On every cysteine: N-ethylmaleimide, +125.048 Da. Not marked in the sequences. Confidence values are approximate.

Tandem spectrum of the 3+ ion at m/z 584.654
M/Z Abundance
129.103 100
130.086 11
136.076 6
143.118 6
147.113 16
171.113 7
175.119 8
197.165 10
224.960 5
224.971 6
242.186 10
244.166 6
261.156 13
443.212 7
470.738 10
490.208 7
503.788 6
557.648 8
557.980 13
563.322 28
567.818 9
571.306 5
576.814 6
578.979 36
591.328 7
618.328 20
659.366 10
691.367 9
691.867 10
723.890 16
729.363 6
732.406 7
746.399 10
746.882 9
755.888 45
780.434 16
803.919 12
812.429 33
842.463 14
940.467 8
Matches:
#1 KLEAEIKGHQPM(ox)INK (prob. 0.99)
Modifications: oxidation on M12; Chemical formula: C76H130N22O23S; Intensity explained: 79%; Cleavages seen: 9 of 14; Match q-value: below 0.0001; Protein's organism: Drosophila melanogaster; Observed mass: 1750.940 Da
Peak labels: [(129.103, "y1-H2O"), (130.086, "y1-NH3"), (147.113, "y1"), (242.186, "b2"), (261.156, "y2"), (443.212, "int. LEAE"), (470.738, "y8 2+"), (503.788, "b9 2+"), (563.322, "prec-CH4SO 3+"), (567.818, "b10 2+"), (571.306, "b5"), (578.979, "prec-NH3 3+"), (591.328, "y10 2+"), (618.328, "y5"), (659.366, "y12-CH4SO 2+"), (691.367, "y12 2+"), (691.867, "y12 2+ isotope"), (723.890, "y13-CH4SO 2+"), (729.363, "y6-NH3"), (746.882, "y13-H2O 2+"), (755.888, "y13 2+"), (780.434, "y14-CH4SO 2+"), (803.919, "y14-NH3 2+"), (812.429, "y14 2+"), (940.467, "y8")]

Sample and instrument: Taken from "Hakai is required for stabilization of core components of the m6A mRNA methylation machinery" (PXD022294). This sample is of Drosophila melanogaster origin. Experimental condition: strain: S2R+; material: cells; genotype: control knockdown (lacZ dsRNA). Digestion protease: trypsin. For these measurements the instrument was Q Exactive Plus and fragmentation was done by HCD.